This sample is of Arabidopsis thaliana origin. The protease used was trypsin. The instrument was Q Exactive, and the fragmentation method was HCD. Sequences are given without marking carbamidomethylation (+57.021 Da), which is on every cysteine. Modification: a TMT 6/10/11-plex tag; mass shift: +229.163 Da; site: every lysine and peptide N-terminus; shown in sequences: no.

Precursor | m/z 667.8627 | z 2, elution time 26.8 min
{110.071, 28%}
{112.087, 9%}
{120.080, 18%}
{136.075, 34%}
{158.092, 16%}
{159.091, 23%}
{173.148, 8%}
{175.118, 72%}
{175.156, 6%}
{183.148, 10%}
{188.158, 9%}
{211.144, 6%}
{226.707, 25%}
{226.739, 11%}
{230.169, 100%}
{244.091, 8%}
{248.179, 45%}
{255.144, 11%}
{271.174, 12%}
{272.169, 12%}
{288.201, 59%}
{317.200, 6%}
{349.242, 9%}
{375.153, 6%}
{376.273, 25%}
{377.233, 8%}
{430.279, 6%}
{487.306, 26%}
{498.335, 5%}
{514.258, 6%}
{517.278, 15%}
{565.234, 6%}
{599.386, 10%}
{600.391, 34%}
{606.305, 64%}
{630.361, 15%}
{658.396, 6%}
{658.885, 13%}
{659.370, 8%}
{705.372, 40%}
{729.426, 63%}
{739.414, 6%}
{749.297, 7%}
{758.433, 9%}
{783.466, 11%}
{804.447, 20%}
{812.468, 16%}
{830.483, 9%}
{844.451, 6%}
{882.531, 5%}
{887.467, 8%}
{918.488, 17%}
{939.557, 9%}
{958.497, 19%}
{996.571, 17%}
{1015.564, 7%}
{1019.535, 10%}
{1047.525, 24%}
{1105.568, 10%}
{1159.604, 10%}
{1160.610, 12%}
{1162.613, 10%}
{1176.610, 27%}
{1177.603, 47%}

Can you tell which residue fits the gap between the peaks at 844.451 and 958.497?
With a residue mass of 114.043, asparagine (N) matches the gap of 114.046.

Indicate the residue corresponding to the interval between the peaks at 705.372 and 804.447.
They sit 99.075 apart, and that matches valine (V) (residue mass 99.068).

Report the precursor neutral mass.
(m/z − 1.00728) × 2 = 1333.711 Da.

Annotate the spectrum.
- 175.118: y1 +R
- 288.201: y2 +I
- 630.361: y5 +VNE
- 729.426: y6 +V
- 844.451: y7 +D
- 958.497: y8 +N
- 377.233: b1 +F
- 606.305: b3 +ND
- 705.372: b4 +V
- 804.447: b5 +V
- 918.488: b6 +N
- 1047.525: b7 +E
- 1160.610: b8 +I
- 158.092: y1-NH3
- 271.174: y2-NH3
- 514.258: y4-NH3
- 349.242: a1
- 1019.535: a7
- 244.091: internal NE
- 112.087: immonium R-NH3
- 120.080: immonium F
- 230.169: tag ion

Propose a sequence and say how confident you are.
1. FNDVVNEIR (confidence 99%)

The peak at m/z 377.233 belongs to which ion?
At m/z 377.233 the ion is b1, which denotes the first residue (F), charge 1+.